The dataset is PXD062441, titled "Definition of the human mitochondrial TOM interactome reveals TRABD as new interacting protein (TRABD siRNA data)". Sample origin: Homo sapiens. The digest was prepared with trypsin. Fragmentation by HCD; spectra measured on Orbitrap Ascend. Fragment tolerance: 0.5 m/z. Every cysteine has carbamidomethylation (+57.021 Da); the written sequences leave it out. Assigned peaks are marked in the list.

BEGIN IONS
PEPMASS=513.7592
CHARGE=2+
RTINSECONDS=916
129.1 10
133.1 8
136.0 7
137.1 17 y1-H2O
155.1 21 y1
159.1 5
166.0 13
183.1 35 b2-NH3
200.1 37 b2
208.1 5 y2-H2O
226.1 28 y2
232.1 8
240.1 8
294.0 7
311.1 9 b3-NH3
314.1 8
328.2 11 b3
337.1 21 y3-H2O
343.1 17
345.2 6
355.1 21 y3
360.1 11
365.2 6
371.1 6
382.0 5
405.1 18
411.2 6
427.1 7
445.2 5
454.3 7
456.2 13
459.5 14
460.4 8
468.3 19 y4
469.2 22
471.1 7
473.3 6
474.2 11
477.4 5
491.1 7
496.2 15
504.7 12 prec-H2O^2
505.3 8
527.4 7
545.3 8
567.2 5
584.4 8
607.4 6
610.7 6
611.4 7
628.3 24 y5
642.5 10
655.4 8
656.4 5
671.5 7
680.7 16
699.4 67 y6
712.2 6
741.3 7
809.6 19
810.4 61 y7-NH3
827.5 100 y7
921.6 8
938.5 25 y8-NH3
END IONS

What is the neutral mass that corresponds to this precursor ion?
1025.504 Da, found by subtracting 1.00728 from the m/z and multiplying the difference by 2.

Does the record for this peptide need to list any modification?
Yes, specifically a heavy SILAC label on K9.

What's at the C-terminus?
K, lysine.

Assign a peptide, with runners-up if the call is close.
AQQACIEAK[Label:13C(6)15N(2)]
Est. probability: 99%

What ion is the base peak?
The peak at m/z 827.5 is assigned to y7, which represents the last 7 residues (QACIEAK), charge 1+.

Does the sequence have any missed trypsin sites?
Missed sites: 0.

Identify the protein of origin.
E3 ubiquitin-protein ligase CHIP (STUB1, Q9UNE7), residues 195 to 203.